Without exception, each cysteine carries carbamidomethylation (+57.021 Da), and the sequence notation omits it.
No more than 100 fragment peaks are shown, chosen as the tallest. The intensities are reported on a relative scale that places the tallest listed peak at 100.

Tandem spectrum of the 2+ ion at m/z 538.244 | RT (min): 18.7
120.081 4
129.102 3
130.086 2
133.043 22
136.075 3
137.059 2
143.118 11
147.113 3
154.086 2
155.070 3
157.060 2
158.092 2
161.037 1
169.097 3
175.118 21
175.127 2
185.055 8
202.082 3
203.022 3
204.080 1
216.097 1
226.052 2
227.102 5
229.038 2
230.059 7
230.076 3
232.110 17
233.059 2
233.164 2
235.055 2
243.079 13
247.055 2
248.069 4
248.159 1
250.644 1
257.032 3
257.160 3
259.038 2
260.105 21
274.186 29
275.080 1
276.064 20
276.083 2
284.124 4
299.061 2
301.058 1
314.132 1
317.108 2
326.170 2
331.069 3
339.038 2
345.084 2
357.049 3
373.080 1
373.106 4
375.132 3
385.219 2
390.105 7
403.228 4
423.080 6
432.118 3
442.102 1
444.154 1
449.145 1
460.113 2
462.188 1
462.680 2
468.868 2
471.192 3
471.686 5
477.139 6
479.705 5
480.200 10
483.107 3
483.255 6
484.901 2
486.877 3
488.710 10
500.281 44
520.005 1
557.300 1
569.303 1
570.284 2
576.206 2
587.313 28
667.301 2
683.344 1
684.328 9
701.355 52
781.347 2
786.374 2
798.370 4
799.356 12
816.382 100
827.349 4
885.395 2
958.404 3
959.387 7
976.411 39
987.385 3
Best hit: VCDNSPEVR, confident, 99%
Molecular formula: C42H70N14O17S
Monoisotopic mass: 1074.4764 Da
Share of listed intensity explained: 75%
Cleavages seen: 8 of 8
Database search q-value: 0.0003
Species: Homo sapiens
Cleavage: one end was not made by the enzyme
Peak identities:
175.118 y1
274.186 y2
403.228 y3
500.281 y4
250.644 y4^2
587.313 y5
701.355 y6
816.382 y7
976.411 y8
488.710 y8^2
260.105 b2
375.132 b3
576.206 b5
158.092 y1-17
257.160 y2-17
385.219 y3-18
483.255 y4-17
569.303 y5-18
570.284 y5-17
683.344 y6-18
684.328 y6-17
798.370 y7-18
799.356 y7-17
958.404 y8-18
959.387 y8-17
479.705 y8-18^2
480.200 y8-17^2
232.110 a2
202.082 int(NS)
227.102 int(PE)
230.076 int(DN)
248.069 int(CD-28)
276.064 int(CD)
314.132 int(SPE)
317.108 int(DNS)
326.170 int(PEV)
390.105 int(CDN)
477.139 int(CDNS)
133.043 C(cam) immonium

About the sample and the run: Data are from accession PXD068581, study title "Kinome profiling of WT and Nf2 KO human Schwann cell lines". Species: Homo sapiens. Enzymatic digestion was performed using trypsin. MS2 spectra: HCD, acquired on Q Exactive HF.